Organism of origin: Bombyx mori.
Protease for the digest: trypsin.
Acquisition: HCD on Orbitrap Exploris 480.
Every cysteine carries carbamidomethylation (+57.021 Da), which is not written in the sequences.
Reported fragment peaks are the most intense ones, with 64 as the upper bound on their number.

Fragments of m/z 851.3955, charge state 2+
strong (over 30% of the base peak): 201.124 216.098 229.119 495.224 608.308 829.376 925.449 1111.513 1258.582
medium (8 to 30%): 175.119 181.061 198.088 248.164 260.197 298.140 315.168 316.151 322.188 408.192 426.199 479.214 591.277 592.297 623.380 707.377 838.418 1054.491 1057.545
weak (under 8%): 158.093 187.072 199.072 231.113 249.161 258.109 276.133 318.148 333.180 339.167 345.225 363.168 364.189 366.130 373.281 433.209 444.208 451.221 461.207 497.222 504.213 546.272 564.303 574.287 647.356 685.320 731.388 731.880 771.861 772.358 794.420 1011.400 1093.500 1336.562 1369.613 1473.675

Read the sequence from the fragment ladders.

The 2+ precursor ion, m/z 851.3955, has neutral mass 1700.776 Da.

With water plus a proton (19.018) as the starting point, the y ladder from the C-terminus reads:
y2 248.164: +229.146 = perhaps K + T (order unknown)
y3 408.192: +160.028 = C(+57.02)
y4 495.224: +87.032 = S
y5 608.308: +113.084 = L/I
y6 707.377: +99.069 = V
y7 838.418: +131.041 = M
y8 925.449: +87.031 = S
y9 1054.491: +129.042 = E
y10 1111.513: +57.022 = G
y11 1258.582: +147.069 = F
y13 1473.675: +215.093 = perhaps N + T, or Q + S (order unknown)
From: last y ion; to: whole peptide (MH+); difference: 228.11 = perhaps D + L/I, or E + V, or M + P (order unknown)

Series: b; read from: N-terminus; start: a proton (1.007):
b2 229.119: +228.112 = perhaps D + L/I, or E + V, or M + P (order unknown)
b3 316.151: +87.032 = S
b4 444.208: +128.057 = Q
b5 591.277: +147.069 = F

These steps get as far as (228.112 Da)SQFGESMVLSC(229.146 Da), leaving the gaps open. Each L may be isoleucine.

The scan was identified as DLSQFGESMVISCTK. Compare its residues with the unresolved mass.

228.112 Da is DL, whose residues add up to 228.111.
229.146 Da is TK, whose residues add up to 229.143.
Calculated mass 1700.775 Da; observed 1700.776 Da.

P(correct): 0.99
Peak identities:
internal GE: 187.072
internal SQ-H2O: 198.088
a2: 201.124
internal SQ: 216.098
b2: 229.119
y2: 248.164
internal QF: 276.133
b3-H2O: 298.140
b3: 316.151
internal SMV: 318.148
internal SQF: 363.168
y3: 408.192
b4-H2O: 426.199
b4: 444.208
y4: 495.224
b5: 591.277
y5: 608.308
y6: 707.377
y7: 838.418
y8: 925.449
y9: 1054.491
y10-H2O: 1093.500
y10: 1111.513
y11: 1258.582
y12-NH3: 1369.613
y13: 1473.675